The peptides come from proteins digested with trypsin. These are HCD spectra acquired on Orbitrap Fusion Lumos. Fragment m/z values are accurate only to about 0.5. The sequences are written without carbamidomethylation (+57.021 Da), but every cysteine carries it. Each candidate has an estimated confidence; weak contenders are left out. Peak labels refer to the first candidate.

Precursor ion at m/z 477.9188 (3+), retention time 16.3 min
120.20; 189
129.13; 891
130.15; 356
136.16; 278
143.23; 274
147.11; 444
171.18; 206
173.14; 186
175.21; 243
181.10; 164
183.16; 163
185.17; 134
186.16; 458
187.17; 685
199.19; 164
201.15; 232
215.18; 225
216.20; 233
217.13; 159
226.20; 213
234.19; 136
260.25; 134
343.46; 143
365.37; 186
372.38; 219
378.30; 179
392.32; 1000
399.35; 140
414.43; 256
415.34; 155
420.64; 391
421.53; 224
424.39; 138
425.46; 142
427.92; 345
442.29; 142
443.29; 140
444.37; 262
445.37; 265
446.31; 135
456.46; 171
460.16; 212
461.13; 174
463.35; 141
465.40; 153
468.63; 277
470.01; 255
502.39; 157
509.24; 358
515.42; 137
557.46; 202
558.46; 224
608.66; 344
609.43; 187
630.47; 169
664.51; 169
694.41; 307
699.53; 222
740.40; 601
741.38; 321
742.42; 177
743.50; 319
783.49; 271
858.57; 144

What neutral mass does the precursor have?
M = (m/z − 1.00728) × 3 = 1430.735 Da.

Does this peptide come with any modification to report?
No, there is none to report.

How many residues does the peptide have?
Length: 13 residues.

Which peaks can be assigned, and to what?
y1 (147.11); y2 (260.25); y4 (502.39); y5 (630.47); y6 (743.50); y6²⁺ (372.38); y7 (858.57); y8²⁺ (465.40); y9²⁺ (509.24); y11²⁺ (608.66); b2 (216.20); y1-H2O (129.13)

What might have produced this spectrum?
  SQAESADLKNQIK: 99%

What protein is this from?
Rootletin-like coiled-coil domain-containing protein (A0A913X998), residues 1172 to 1184.

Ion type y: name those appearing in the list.
y1, y2, y4, y5, y6, y7, y8, y9 and y11.

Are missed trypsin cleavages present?
1, on the C-terminal side of K9.